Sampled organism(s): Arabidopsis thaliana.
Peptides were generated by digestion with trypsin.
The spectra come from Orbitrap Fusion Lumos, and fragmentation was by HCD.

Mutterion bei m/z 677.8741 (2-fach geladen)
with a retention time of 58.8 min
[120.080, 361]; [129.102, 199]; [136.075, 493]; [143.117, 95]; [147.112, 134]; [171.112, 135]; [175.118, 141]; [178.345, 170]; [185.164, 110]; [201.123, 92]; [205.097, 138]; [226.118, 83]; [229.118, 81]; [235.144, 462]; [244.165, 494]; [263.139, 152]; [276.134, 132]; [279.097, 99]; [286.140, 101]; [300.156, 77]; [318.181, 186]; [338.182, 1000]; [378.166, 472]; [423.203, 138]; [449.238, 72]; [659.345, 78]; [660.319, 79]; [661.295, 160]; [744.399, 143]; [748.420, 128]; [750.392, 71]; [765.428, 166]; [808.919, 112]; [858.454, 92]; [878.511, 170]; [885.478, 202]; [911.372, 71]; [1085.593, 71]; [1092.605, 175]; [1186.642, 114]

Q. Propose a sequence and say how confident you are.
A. {"VYDVIFQFVPK": "very high, 99%"}

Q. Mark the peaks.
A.
m/z 244.165: y2
m/z 136.075: Imm-Y
m/z 378.166: b3
m/z 235.144: a2
m/z 120.080: Imm-F
m/z 129.102: y1-H2O
m/z 1092.605: y9
m/z 878.511: y7
m/z 765.428: y6
m/z 263.139: b2
m/z 423.203: int(FQF)
m/z 147.112: y1
m/z 276.134: int(FQ)
m/z 279.097: int(YD)
Probably co-isolated: FGIVEGLMTTVHSITATQK, charge 3, m/z 678.36; its peaks: b2 205.097, b3 318.181, y7 748.420, y8 885.478, y10 1085.593, y11 1186.642